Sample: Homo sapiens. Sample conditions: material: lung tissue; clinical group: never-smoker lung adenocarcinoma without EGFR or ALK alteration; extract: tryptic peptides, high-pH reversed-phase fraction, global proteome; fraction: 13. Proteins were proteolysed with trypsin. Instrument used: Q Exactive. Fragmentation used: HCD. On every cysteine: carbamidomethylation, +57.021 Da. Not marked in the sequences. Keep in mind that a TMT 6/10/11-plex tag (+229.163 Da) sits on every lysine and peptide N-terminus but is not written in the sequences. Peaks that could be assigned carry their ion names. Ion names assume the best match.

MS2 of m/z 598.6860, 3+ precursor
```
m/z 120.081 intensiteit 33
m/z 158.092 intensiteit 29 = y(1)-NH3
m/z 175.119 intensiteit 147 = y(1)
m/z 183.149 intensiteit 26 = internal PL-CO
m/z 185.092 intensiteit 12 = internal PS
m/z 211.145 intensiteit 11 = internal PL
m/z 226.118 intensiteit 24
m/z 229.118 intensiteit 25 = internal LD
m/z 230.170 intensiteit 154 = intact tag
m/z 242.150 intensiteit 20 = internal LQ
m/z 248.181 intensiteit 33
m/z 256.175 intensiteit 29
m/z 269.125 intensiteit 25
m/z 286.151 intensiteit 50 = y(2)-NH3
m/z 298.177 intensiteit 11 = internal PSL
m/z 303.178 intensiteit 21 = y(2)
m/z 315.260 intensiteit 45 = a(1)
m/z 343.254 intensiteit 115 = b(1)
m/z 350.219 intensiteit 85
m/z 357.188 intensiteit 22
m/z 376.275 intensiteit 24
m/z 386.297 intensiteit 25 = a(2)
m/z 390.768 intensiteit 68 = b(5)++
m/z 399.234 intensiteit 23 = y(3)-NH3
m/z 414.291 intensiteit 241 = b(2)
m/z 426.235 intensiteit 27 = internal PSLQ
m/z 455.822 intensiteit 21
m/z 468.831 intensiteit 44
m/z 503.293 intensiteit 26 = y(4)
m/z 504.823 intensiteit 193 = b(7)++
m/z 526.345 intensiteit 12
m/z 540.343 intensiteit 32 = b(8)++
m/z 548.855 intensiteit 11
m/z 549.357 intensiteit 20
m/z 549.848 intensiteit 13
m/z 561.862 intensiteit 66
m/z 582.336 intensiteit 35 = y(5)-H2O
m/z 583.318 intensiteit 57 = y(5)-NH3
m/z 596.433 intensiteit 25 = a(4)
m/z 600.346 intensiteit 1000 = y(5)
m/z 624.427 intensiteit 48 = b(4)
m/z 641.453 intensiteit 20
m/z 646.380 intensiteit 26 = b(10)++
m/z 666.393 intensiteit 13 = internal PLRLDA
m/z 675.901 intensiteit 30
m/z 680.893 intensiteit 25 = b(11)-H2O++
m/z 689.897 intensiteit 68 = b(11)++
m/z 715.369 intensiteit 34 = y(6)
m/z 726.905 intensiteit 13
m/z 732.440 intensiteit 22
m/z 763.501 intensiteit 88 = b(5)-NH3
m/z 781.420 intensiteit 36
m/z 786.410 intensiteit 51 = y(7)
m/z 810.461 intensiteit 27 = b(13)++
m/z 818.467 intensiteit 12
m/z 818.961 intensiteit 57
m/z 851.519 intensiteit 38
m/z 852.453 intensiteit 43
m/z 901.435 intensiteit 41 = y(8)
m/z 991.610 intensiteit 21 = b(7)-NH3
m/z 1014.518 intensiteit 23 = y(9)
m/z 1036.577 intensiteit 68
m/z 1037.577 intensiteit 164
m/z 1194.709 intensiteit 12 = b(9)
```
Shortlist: {"LAPLRLDADPSLQR": 0.99}
Calculated monoisotopic mass: 1793.0362 Da
Precursor error: -0.0 ppm
Cleavages seen: 12 of 13
From protein: Keratin, type II cytoskeletal 7 (KRT7, P08729)
Organism: Homo sapiens
Order not shown by the fragments: P3-L4